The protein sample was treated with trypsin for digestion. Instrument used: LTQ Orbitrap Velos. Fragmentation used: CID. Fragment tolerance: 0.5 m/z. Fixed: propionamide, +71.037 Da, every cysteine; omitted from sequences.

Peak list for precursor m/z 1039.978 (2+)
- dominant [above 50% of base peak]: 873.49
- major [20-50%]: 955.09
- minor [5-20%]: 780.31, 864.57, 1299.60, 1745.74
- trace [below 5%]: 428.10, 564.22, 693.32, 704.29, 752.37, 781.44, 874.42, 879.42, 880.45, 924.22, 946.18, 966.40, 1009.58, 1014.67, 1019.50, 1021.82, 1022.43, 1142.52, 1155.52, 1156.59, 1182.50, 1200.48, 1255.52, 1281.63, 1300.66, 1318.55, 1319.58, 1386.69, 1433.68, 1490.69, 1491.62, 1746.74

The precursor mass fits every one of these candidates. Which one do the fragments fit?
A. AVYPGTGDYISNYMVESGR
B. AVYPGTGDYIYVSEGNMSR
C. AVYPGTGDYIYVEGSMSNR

Candidate B: AVYPGTGDYIYVSEGNMSR. For the b and y ions, the match counts are 8 for A, 15 for B and 12 for C.

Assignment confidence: 0.99
What each peak is: y5 (564.22); y6 (693.32); y7 (780.31); y8 (879.42); y10 (1155.52); y11 (1318.55); y13 (1490.69); y16 (1745.74); y16^2+ (873.49); y17^2+ (955.09); b11 (1200.48); b12 (1299.60); b13 (1386.69); y16-H2O^2+ (864.57); b11-H2O (1182.50); b12-H2O (1281.63); y7 M+1 (781.44); y8 M+1 (880.45); y10 M+1 (1156.59); y11 M+1 (1319.58); y13 M+1 (1491.62); y16 M+1 (1746.74)